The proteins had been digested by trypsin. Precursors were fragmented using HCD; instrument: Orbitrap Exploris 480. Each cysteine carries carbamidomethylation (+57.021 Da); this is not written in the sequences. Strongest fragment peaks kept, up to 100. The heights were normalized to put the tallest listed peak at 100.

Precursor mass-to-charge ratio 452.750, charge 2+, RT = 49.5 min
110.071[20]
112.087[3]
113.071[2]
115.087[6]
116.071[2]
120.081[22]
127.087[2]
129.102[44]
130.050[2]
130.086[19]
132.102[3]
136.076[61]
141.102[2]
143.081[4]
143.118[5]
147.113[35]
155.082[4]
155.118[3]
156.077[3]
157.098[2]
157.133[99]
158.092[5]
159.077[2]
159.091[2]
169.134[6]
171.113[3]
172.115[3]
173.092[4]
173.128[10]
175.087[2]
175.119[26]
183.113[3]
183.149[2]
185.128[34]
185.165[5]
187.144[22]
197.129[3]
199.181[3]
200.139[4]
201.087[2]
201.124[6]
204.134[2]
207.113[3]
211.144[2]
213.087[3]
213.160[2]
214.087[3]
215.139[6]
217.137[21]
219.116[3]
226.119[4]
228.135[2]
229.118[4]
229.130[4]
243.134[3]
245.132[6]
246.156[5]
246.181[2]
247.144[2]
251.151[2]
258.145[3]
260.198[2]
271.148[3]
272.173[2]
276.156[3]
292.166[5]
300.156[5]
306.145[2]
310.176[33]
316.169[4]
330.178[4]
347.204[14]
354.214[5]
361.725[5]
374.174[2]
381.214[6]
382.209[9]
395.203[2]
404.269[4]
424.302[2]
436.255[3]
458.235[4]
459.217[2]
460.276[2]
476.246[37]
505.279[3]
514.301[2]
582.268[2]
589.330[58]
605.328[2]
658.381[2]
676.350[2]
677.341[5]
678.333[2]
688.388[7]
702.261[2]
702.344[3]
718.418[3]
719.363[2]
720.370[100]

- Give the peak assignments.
  y1 +R 175.119; y2 +A 246.156; y3 +T 347.204; y4 +E 476.246; y5 +L 589.330; y6 +M 720.370; b2 +AI 185.128; b3 +M 316.169; y1-NH3 158.092; y2-NH3 229.130; y3-NH3 330.178; y4-H2O 458.235; y4-NH3 459.217; a2 157.133; int(TA-H2O) 155.082; int(TA) 173.092; int(LE-CO) 215.139; int(IM-CO) 217.137; int(LE) 243.134; int(IM) 245.132; int(MLE) 374.174; imm. R-NH3 112.087

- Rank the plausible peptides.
  AIMLETAR (99%)

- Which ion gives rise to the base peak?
  The identity of the m/z 720.370 peak is y6: the last 6 residues (MLETAR), charge 1+.